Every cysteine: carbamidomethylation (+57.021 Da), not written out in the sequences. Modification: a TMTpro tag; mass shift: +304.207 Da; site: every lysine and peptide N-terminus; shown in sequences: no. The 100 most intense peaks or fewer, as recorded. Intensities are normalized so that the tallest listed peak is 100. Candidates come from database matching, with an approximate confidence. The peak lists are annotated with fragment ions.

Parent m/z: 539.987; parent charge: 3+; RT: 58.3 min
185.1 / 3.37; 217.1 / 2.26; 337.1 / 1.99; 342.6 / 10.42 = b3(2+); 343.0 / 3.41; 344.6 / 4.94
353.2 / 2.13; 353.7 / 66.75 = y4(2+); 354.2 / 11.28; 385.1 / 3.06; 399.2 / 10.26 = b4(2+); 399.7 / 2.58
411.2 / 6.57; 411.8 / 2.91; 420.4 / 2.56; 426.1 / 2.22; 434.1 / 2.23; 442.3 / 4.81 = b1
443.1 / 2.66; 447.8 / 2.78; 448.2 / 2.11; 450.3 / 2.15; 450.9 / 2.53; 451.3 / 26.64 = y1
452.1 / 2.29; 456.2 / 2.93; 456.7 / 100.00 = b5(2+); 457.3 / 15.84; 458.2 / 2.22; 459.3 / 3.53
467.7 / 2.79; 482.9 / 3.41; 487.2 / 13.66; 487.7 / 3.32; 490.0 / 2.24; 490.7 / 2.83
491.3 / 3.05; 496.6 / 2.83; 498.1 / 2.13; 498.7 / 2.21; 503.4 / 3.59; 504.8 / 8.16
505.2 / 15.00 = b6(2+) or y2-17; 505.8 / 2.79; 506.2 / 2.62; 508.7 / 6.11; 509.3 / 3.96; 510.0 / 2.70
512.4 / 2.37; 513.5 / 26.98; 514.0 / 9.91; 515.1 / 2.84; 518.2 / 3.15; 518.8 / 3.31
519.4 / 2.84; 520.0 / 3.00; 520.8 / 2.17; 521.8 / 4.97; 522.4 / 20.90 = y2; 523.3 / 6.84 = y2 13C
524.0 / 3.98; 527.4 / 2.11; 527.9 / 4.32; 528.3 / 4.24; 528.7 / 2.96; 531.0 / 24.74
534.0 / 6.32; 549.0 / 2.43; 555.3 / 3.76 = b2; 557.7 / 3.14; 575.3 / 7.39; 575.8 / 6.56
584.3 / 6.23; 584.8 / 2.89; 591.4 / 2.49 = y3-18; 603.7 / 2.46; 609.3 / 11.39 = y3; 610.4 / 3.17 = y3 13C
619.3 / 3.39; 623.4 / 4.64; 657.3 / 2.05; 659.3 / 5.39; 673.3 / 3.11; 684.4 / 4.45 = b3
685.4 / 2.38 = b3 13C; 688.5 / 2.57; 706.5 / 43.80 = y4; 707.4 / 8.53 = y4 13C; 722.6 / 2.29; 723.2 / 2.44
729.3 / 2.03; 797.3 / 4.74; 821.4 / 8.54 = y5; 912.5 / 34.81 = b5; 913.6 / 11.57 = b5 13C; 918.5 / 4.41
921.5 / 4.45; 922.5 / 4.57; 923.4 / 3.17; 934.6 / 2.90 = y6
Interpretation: HIELDPSAK - secure
Modifications: only the fixed ones | Elemental formula: C60[13C]14H122N14[15N]4O21 | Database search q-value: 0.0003 | Protein: ATP-grasp domain-containing protein (KY5_4565, A0A291QDP5) | Organism: Streptomyces formicae | Precursor neutral mass: 1616.939 Da

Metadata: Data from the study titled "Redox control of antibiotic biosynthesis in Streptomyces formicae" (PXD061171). The sample was sourced from Streptomyces formicae. Recorded for this sample: material: whole-cell biomass; medium: SFM agar; time: 5 days growth. Enzymatic digestion was performed using trypsin. These are CID spectra acquired on Orbitrap Eclipse. MS2 resolution: low (0.5 m/z tolerance).